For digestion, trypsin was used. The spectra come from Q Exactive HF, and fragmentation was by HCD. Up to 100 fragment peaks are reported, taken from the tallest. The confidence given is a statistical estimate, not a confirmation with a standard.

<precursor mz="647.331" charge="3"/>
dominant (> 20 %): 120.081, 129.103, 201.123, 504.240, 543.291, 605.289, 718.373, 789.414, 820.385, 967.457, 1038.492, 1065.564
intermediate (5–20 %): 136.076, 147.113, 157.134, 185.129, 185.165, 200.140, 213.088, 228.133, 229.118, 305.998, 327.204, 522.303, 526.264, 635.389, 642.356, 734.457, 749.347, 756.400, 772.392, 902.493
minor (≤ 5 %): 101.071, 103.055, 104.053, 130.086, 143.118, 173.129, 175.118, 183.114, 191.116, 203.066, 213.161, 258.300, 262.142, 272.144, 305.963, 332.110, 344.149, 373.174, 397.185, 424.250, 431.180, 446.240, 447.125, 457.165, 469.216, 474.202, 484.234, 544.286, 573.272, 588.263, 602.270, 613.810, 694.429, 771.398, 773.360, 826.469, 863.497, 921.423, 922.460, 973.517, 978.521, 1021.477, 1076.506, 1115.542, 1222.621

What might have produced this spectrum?
KNYDLDAFAIALTNQDK - secure, 99%

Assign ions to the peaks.
101.071 -> imm Q; 120.081 -> imm F; 129.103 -> y1-H2O; 130.086 -> y1-NH3; 136.076 -> imm Y; 147.113 -> y1; 157.134 -> int(AI-CO); 185.129 -> int(AI); 201.123 -> int(DL-CO); 229.118 -> int(DL); 262.142 -> y2; 373.174 -> y3-NH3; 484.234 -> b8++; 504.240 -> y4; 588.263 -> y5-NH3; 605.289 -> y5; 718.373 -> y6; 749.347 -> b6; 771.398 -> y7-H2O; 772.392 -> y7-NH3; 789.414 -> y7; 820.385 -> b7; 902.493 -> y8; 967.457 -> b8; 973.517 -> y9; 1021.477 -> b9-NH3; 1038.492 -> b9; 1222.621 -> b11

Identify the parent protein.
Tellurium resistance protein terD4 (terD4, Q187A9), residues 37 to 53.

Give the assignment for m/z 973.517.
The identity of the m/z 973.517 peak is y9: the last 9 residues (AIALTNQDK), charge 1+.